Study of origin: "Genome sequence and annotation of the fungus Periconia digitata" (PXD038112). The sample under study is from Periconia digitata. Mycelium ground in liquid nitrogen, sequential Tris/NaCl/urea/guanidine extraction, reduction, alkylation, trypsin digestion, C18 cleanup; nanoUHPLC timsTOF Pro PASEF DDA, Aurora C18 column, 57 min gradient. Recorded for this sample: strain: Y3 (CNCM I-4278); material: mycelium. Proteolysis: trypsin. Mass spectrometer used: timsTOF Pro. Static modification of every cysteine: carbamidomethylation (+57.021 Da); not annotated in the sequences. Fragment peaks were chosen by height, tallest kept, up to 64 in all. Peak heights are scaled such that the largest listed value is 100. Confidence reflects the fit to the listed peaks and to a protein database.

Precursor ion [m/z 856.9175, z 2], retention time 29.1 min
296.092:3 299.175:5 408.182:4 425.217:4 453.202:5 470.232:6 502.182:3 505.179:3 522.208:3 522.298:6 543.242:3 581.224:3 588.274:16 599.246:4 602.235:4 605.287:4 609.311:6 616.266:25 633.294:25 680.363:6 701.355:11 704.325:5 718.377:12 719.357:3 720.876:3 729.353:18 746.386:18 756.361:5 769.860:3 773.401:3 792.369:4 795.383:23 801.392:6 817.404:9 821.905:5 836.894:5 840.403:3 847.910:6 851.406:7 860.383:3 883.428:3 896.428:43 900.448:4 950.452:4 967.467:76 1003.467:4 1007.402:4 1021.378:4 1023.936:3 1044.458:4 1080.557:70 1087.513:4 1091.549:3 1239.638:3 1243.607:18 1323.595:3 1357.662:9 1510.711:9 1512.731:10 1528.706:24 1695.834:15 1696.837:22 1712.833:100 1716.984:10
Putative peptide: AINGNYIATDASFVEK - 0.99
Mods: none | Molecular formula: C76H117N19O26 | Monoisotopic mass: 1711.8417 Da | Protein: Sorting nexin MVP1 (PDIGIT_LOCUS14420, A0A9W4XWQ1) | Location: 255-270 | Observed mass: 1711.820 Da | Termini: one end was not made by the enzyme | Residues the ladder does not order: A1-I2, F13-K16
What each peak is: 522.298 y4, 609.311 y5, 680.363 y6, 795.383 y7, 896.428 y8, 967.467 y9, 1080.557 y10, 1243.607 y11, 1357.662 y12, 1528.706 y14, 299.175 b3, 470.232 b5, 633.294 b6, 746.386 b7, 817.404 b8, 950.452 y9-17, 1510.711 y14-18, 756.361 y14-17(2+), 453.202 b5-17, 616.266 b6-17, 729.353 b7-17, 900.448 b9-18, 1087.513 b11-17, 847.910 prec-18(2+), 1712.833 prec